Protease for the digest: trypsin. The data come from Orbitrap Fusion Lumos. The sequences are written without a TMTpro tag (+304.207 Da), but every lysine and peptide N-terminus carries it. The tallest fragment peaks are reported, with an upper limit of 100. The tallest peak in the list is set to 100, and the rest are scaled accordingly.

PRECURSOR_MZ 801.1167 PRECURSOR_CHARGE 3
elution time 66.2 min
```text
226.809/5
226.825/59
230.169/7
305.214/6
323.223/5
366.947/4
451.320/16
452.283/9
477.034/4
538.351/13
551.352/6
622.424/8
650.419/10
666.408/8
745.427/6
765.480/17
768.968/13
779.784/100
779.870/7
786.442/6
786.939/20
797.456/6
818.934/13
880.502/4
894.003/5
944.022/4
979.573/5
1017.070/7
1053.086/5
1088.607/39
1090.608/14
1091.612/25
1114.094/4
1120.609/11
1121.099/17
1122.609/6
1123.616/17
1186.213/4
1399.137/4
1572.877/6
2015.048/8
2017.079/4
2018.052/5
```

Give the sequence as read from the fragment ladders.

From precursor m/z 801.1167 and charge 3+, the neutral mass comes to 2400.328 Da.

y ladder from the C-terminus, baseline water + proton = 19.018:
y1 451.320: +432.302 = K(+304.21)
y2 538.351: +87.031 = S
y3 666.408: +128.057 = Q
y4 765.480: +99.072 = V
y5 880.502: +115.022 = D
y6 979.573: +99.071 = V
From the last y ion to the intact peptide (MH+): 1421.76 = residues left unassigned

b-ion ladder, read starting at the N-terminus, from a single proton (1.007):
b1 452.283: +451.276 = F with the terminal +304.21
b2 551.352: +99.069 = V
b3 650.419: +99.067 = V
b4 797.456: +147.037 = M(+15.99)

The complement of y 979.573 lies 625.31 from b 797.456: residues left unassigned

Partial sequence: FVVM[Oxidation][625.31]VDVQSK.

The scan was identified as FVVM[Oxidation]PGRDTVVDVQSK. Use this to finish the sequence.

PGRDTV weighs 625.318, for the gap of 625.31.
Calculated mass 2400.333 Da; observed 2400.328 Da.

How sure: secure
Ions assigned:
y1 +K	451.320
y2 +S	538.351
y3 +Q	666.408
y4 +V	765.480
y5 +D	880.502
y6 +V	979.573
b1 +F	452.283
b2 +V	551.352
b3 +V	650.419
b4 +M[Oxidation]	797.456
b12 2+	818.934
y11-H2O 2+	745.427
b7-NH3	1090.608
b12-CH4SO	1572.877
a3	622.424
precursor-CH4SO 3+	779.784
tag ion	305.214